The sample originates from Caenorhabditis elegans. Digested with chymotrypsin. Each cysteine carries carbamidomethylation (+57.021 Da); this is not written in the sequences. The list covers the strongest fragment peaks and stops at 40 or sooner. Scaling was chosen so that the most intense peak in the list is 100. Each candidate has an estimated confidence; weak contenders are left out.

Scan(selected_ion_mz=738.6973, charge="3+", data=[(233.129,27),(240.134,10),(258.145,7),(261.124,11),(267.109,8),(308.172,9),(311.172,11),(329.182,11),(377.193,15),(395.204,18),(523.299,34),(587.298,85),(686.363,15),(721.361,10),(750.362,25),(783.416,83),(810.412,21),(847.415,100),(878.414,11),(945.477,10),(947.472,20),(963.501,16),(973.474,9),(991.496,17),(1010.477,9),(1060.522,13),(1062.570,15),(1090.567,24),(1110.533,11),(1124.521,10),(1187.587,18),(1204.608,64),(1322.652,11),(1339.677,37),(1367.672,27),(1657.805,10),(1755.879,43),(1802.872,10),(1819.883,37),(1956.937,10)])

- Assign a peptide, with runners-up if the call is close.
  1) KEHPDRDLVNYPYPARPM(+15.99) | 0.95

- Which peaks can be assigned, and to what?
  587.298,y5
750.362,y6
847.415,y7
1010.477,y8
1124.521,y9
1819.883,y15
1956.937,y16
258.145,b2
395.204,b3
878.414,b7
991.496,b8
1090.567,b9
1204.608,b10
1367.672,b11
523.299,y5-CH4SO
686.363,y6-CH4SO
783.416,y7-CH4SO
1060.522,y9-CH4SO
1755.879,y15-CH4SO
240.134,b2-H2O
377.193,b3-H2O
1187.587,b10-NH3
963.501,a8
1062.570,a9
1339.677,a11
233.129,internal YP-CO
261.124,internal YP
267.109,internal EH

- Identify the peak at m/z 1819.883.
  Assignment for m/z 1819.883: y15, i.e. the last 15 residues (PDRDLVNYPYPARPM), charge 1+.